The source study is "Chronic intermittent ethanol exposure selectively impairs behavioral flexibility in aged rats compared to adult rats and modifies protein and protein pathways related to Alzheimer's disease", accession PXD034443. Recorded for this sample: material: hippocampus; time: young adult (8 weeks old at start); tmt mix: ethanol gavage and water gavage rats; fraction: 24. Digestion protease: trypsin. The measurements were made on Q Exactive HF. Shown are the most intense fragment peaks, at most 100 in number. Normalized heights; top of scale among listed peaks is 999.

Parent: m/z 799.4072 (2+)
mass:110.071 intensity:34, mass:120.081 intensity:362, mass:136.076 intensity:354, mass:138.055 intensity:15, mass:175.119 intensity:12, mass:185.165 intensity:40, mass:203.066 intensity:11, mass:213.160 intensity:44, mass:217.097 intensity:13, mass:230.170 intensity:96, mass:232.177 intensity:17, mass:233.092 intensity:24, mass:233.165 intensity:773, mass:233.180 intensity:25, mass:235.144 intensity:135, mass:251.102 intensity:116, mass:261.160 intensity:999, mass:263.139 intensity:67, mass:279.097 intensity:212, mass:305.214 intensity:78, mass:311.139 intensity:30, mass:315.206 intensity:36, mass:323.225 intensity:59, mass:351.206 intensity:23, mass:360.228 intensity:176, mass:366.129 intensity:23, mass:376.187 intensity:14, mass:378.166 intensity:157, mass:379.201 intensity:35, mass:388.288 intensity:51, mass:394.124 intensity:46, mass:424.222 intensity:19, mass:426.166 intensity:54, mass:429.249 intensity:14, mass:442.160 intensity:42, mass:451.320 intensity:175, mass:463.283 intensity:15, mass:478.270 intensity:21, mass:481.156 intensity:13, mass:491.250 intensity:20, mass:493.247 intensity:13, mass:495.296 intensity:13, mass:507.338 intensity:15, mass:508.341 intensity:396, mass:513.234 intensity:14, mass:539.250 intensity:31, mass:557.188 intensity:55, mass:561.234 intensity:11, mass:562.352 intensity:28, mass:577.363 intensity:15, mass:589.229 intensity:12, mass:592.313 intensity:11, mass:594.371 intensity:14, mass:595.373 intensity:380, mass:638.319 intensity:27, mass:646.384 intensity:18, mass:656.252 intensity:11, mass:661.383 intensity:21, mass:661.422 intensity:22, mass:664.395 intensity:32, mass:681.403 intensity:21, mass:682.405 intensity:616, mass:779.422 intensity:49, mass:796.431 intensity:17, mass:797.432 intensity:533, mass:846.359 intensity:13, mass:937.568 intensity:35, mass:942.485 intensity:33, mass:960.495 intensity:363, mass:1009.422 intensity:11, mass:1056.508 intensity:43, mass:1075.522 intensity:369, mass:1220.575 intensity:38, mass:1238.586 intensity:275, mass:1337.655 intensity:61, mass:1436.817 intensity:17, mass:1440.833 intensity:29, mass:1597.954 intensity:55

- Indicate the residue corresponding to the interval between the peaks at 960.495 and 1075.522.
  The gap comes to 115.027. The residue that fits is aspartate (D), residue mass 115.027.

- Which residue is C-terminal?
  K = lysine.

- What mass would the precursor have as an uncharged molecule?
  Using (m/z − 1.00728) × 2, the mass is 1596.800 Da.

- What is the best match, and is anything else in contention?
  - FLVYDYDSSGK[+304.2071] (99%)

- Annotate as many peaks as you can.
  * 120.081 = F immonium
* 136.076 = Y immonium
* 185.165 = LV-CO internal
* 203.066 = DS internal
* 213.160 = LV internal
* 233.165 = a2+
* 235.144 = VY-CO internal
* 251.102 = YD-CO internal
* 261.160 = b2+
* 263.139 = VY internal
* 279.097 = YD internal
* 305.214 = whole tag
* 360.228 = b3+
* 366.129 = YDS internal
* 378.166 = VYD internal
* 394.124 = DYD internal
* 442.160 = YDY internal
* 451.320 = y1+
* 481.156 = DYDS internal
* 491.250 = LVYD internal
* 508.341 = y2+
* 557.188 = YDYD internal
* 577.363 = y3-H2O+
* 595.373 = y3+
* 638.319 = b5+
* 664.395 = y4-H2O+
* 682.405 = y4+
* 779.422 = y5-H2O+
* 797.432 = y5+
* 942.485 = y6-H2O+
* 960.495 = y6+
* 1075.522 = y7+
* 1220.575 = y8-H2O+
* 1238.586 = y8+
* 1337.655 = y9+

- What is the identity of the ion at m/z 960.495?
  The annotation at m/z 960.495 is y6+, which stands for the last 6 residues (YDSSGK), charge 1+.

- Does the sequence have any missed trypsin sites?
  It has none.

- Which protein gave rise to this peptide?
  Copine-6 (Cpne6, A6KH05), residues 225 to 235.

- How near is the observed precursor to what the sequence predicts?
  The error is +0.1 ppm relative to the theoretical m/z of 799.4071.